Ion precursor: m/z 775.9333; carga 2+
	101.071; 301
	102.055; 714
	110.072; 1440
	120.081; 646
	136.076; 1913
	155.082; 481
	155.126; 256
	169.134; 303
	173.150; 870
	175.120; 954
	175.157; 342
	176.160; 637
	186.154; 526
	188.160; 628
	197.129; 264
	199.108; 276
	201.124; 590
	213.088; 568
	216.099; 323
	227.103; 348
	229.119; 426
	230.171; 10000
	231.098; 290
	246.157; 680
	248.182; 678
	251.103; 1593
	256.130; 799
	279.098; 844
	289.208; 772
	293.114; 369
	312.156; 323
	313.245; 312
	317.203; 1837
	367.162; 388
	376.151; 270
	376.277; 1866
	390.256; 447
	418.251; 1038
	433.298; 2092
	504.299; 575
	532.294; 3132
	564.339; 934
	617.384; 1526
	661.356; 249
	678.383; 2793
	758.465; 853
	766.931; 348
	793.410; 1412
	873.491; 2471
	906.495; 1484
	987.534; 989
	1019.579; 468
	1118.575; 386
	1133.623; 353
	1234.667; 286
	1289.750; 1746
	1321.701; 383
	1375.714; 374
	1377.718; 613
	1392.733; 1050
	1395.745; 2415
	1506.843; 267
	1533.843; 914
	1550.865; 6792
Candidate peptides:
- [TMT6plex]-STNILDNMGK[TMT6plex], probability 99%
Modified residues: a TMT 6/10/11-plex tag on the N-terminus and a TMT 6/10/11-plex tag on K10
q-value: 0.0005
From protein: WD repeat and HMG-box DNA-binding protein 1 (WDHD1, O75717)
Residues: 932-941
Species: Homo sapiens
Identified fragments: 230.171 cleaved tag | 289.208 a1 | 317.203 b1 | 376.277 y1 | 390.256 a2 | 418.251 b2 | 433.298 y2 | 504.299 a3 | 532.294 b3 | 564.339 y3 | 661.356 y4-NH3 | 678.383 y4 | 758.465 b5 | 766.931 p-H2O++ | 793.410 y5 | 873.491 b6 | 906.495 y6 | 987.534 b7 | 1019.579 y7 | 1118.575 b8 | 1133.623 y8 | 1234.667 y9 | 1550.865 p

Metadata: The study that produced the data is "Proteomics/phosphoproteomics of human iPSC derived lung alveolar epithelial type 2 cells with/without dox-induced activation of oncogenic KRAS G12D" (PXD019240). Taxonomy: Homo sapiens. Sample details: strain: iPSC line with NKX2-1 GFP and SFTPC tdTomato reporters; material: iPSC-derived alveolar epithelial type 2 cells; genotype: doxycycline-inducible KRAS G12D in AAVS1; extract: whole proteome; tmt mix: doxycycline vs vehicle. Proteins were digested with trypsin. MS used: Q Exactive HF-X. Peaks come from MaxQuant's processed lists, in which most multiply charged fragments are given as 1+.